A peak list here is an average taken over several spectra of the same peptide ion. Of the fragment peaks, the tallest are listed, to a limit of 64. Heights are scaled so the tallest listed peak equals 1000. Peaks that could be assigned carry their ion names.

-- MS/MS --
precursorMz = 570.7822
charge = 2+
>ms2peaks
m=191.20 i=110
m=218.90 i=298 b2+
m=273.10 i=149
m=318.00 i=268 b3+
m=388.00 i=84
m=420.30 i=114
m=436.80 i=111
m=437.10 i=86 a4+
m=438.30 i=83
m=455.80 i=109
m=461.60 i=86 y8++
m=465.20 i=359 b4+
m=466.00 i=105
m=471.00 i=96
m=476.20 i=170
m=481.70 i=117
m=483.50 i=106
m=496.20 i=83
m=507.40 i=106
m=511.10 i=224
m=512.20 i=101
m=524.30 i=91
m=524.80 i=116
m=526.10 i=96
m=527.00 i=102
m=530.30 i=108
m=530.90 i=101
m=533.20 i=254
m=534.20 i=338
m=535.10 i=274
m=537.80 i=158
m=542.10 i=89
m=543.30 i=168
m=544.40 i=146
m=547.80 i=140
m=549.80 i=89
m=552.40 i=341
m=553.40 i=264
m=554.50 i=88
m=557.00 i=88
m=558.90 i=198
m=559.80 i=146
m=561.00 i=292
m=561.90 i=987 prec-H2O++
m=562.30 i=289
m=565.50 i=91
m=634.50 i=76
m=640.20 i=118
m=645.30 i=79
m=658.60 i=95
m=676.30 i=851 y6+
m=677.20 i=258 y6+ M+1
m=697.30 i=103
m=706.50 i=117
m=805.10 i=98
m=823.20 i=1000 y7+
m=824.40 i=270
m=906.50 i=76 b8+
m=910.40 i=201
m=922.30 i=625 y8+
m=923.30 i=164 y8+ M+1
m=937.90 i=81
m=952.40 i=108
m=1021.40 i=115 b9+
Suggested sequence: AFVFPKESDT
Confidence: 99%
Elemental formula: C53H77N11O17
Theoretical neutral mass: 1139.5499 Da
From protein: C-reactive protein (CRP, P02741)
Organism: Homo sapiens
Order taken from the database: A1-F2, P5-S8

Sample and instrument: Organism: Homo sapiens. Fragment ions were generated by CID. MS2 resolution: low (0.5 m/z tolerance).